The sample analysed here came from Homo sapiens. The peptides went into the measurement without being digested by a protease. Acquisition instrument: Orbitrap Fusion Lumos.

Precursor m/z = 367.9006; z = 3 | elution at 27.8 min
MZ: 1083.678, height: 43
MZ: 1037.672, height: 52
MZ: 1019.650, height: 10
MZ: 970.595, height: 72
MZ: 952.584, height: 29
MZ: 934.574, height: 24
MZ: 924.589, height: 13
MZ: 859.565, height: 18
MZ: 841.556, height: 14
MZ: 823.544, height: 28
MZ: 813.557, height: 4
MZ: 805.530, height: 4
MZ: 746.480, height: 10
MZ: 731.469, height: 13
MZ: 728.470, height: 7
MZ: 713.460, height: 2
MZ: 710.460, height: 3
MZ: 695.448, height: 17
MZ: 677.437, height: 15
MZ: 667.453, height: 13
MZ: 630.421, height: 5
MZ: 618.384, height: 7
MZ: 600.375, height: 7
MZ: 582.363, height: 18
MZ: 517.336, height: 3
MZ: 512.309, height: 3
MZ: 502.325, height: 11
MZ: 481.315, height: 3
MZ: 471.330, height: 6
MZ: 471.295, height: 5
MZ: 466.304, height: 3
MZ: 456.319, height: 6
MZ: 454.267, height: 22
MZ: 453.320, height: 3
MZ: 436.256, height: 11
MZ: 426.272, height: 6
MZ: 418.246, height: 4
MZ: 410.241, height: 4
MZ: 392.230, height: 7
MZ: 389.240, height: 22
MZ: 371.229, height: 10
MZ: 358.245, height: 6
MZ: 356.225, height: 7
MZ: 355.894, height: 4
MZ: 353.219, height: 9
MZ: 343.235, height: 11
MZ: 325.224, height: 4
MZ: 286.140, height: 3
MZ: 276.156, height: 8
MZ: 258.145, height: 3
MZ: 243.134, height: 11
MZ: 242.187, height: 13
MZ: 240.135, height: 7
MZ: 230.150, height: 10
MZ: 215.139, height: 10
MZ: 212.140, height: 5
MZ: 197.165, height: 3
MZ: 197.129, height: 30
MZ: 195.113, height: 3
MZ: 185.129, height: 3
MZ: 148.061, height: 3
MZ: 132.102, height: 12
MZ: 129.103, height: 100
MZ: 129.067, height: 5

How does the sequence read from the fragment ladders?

From precursor m/z 367.9006 and charge 3+, the neutral mass comes to 1100.680 Da.

y ions, from the C-terminus, starting at water plus a proton (19.018):
y1 132.102: +113.084 = L/I
y3 389.240: +257.138 = a mass that would fit E + K, or R + T
y4 502.325: +113.085 = L/I
y5 630.421: +128.096 = K
y6 731.469: +101.048 = T
y7 859.565: +128.096 = K
Whole peptide (MH+) minus the last y ion: 242.12 = a mass that would fit E + L/I, or K + N

b ladder as read from the N-terminus, with a proton (1.007) as the base:
b2 243.134: +242.127 = a mass that would fit E + L/I, or K + N
b3 371.229: +128.095 = K
b5 600.375: +229.146 = a mass that would fit K + T
b6 713.460: +113.085 = L/I
b7 841.556: +128.096 = K
b8 970.595: +129.039 = E
What remains between the final b ion and the whole peptide (MH+, less water)? 113.08 = L/I

The steps fix [242.127 Da]KTKLKEL, where a mass stands for residues that they leave open. L is written for L/I.

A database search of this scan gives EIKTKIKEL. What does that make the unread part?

EI weighs 242.127, for the gap of 242.127.
Whole peptide: calculated 1100.681 Da, measured 1100.680.

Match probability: 90%
Also possible: ELKTKIEKL [5%]
Assignments, taking the likeliest candidate:
970.595  b8
952.584  b8-H2O
823.544  b7-H2O
389.240  y3
454.267  b4-H2O
582.363  b5-H2O
859.565  y7
695.448  b6-H2O
841.556  b7
242.187  IK internal
731.469  y6
132.102  y1
343.235  a3
502.325  y4
243.134  b2
215.139  a2
371.229  b3
230.150  KT internal
353.219  b3-H2O
240.135  KE-H2O internal
600.375  b5
358.245  KTK internal
471.330  IKTK internal
630.421  y5
212.140  KT-H2O internal
813.557  a7
258.145  KE internal
713.460  b6